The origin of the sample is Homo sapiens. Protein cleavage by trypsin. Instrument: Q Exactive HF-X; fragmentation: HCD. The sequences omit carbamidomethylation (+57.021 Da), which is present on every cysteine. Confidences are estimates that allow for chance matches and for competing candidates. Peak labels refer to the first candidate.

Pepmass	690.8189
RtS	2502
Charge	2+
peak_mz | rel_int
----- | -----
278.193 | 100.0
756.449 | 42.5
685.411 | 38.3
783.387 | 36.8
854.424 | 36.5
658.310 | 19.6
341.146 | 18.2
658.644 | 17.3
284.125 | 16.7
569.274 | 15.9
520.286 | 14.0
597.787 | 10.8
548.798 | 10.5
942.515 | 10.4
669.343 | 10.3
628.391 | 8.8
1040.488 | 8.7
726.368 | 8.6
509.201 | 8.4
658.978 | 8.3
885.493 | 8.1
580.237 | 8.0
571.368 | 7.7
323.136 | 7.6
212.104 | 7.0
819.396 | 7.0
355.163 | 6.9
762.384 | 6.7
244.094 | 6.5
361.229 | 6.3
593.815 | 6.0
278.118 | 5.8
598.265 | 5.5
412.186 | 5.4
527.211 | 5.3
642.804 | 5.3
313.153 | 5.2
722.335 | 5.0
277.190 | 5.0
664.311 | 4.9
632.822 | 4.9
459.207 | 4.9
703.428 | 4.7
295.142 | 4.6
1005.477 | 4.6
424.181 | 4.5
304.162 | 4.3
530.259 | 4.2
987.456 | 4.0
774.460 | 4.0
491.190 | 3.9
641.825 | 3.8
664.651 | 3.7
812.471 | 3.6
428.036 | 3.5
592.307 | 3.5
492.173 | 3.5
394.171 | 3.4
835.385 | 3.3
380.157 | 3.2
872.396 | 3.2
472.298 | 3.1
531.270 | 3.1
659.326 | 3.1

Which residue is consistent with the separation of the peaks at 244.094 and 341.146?
The spacing comes out at 97.052. That corresponds to proline (P), residue mass 97.053.

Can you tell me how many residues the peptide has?
Its length is 14 residues.

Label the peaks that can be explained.
212.104 -> int GPG; 244.094 -> b3; 278.193 -> y2; 284.125 -> int EGP; 313.153 -> a4; 323.136 -> b4-H2O; 341.146 -> b4; 355.163 -> int PGEA; 361.229 -> y3-H3PO4; 380.157 -> b5-H2O; 412.186 -> int PGEAG; 459.207 -> y3; 509.201 -> b6-H2O; 520.286 -> y11-H3PO4++; 527.211 -> b6; 548.798 -> y12-H3PO4++; 569.274 -> y11++; 571.368 -> y5-H3PO4; 580.237 -> b7-H2O; 597.787 -> y12++; 628.391 -> y6-H3PO4; 641.825 -> prec-H3PO4++; 669.343 -> y5; 685.411 -> y7-H3PO4; 726.368 -> y6; 756.449 -> y8-H3PO4; 783.387 -> y7; 854.424 -> y8; 885.493 -> y9-H3PO4; 942.515 -> y10-H3PO4; 1040.488 -> y10

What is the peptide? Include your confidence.
1) GEGPGEAGGPLT(ph)PR(+6) [99%]

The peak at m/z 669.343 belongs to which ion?
The ion y5 accounts for m/z 669.343: the last 5 residues (PLTPR), charge 1+.

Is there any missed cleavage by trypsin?
Zero.